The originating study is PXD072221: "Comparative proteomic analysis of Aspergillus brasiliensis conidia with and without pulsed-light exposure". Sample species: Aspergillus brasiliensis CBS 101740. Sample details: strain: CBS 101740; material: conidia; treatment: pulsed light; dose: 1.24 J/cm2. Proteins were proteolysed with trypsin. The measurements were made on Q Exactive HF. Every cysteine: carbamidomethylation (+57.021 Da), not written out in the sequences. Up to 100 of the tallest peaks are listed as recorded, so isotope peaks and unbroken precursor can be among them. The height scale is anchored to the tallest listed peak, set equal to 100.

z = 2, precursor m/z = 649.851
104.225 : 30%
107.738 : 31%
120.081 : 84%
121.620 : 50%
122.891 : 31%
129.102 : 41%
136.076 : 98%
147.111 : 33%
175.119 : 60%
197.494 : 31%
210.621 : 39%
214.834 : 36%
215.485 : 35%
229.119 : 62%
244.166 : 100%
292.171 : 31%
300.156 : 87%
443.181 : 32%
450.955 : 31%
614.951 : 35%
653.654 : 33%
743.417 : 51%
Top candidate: LDAANAASLDIPK
Probability correct: 90%
Runners-up: none
Modifications: none | Matched intensity: 30% | Backbone bonds with an ion: 4 of 12 | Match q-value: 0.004 | Protein match: Transaldolase (ASPBRDRAFT_175619, A0A1L9ULK4) | Position in protein: 264-276 | Taxon: Aspergillus brasiliensis | Order not fixed by the main ion series: L1-D2, A4-I11
Peak assignments: 147.111 y1+, 244.166 y2+, 229.119 b2+, 300.156 b3+, 129.102 y1-H2O+